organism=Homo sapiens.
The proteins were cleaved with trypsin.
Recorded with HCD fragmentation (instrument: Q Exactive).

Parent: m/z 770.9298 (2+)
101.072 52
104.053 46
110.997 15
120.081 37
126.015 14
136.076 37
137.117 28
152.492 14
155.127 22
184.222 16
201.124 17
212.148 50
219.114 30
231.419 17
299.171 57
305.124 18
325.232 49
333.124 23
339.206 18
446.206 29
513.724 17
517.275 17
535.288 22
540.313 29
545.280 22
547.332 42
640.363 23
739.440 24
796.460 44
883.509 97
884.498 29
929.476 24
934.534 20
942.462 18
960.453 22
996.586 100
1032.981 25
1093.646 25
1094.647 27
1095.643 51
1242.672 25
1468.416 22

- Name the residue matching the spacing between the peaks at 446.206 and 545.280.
  The step is 99.074; valine (V) has residue mass 99.068 and matches it.

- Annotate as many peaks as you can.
  y1 +K[Label:13C(6)15N(2)] at 155.127, y2 +G at 212.148, y3 +L at 325.232, y6 +DTV at 640.363, y7 +V at 739.440, y8 +G at 796.460, y9 +S at 883.509, y10 +L at 996.586, y11 +V at 1095.643, y12 +M[Oxidation] at 1242.672, b3 +LGQ at 299.171, b4 +M[Oxidation] at 446.206, b5 +V at 545.280, y1-H2O at 137.117, internal-LS at 201.124, internal-GQM[Oxidation] at 333.124, imm. Q at 101.072, imm. M at 104.053

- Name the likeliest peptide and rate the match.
  - LGQM[Oxidation]VLSGVDTVLGK[Label:13C(6)15N(2)] | 99%

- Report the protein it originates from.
  Perilipin-3 (PLIN3, O60664), residues 181 to 195.

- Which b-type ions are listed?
  b3, b4 and b5.

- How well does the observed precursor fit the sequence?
  The error is +1.9 ppm relative to the theoretical m/z of 770.9284.

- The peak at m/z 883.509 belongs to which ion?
  The peak at m/z 883.509 is y9: the last 9 residues (SGVDTVLGK), charge 1+.